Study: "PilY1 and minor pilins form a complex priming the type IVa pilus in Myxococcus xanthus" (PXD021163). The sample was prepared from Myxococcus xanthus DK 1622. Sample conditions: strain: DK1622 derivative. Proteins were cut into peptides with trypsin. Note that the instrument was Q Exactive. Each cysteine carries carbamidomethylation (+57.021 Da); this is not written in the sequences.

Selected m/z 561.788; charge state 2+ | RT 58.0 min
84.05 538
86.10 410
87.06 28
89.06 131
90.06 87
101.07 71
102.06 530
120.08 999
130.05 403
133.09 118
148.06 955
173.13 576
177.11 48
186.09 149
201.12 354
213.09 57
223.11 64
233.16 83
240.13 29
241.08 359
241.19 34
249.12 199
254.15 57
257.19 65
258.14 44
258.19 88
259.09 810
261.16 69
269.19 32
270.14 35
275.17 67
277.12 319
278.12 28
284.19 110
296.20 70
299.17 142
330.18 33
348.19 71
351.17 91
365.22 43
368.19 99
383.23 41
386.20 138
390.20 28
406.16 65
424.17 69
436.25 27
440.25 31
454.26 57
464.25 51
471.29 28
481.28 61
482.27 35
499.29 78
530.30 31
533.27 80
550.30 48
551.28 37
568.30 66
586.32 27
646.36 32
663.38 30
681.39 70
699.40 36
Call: SLGQLSLFEE
Estimated confidence: 0.99
Calculated monoisotopic mass: 1121.5605 Da; Bonds covered: 7 of 9; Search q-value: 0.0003; Protein: Lipoprotein (MXAN_5297, Q1D1M5); Organism: Myxococcus xanthus; Precursor neutral mass: 1121.561 Da; Order not fixed by the main ion series: S1-L2, F8-E9
Assigned peaks:
148.06  y1
424.17  y3
201.12  b2
258.14  b3
386.20  b4
499.29  b5
586.32  b6
699.40  b7
130.05  y1-H2O
259.09  y2-H2O
406.16  y3-H2O
240.13  b3-H2O
368.19  b4-H2O
481.28  b5-H2O
482.27  b5-NH3
568.30  b6-H2O
681.39  b7-H2O
173.13  a2
471.29  a5
186.09  int. GQ
233.16  int. LF-CO
261.16  int. LF
299.17  int. LGQ
330.18  int. SLF-H2O
348.19  int. SLF
390.20  int. LFE
84.05  E-H2O immonium
86.10  L/I immonium
101.07  Q immonium
102.06  E immonium
120.08  F immonium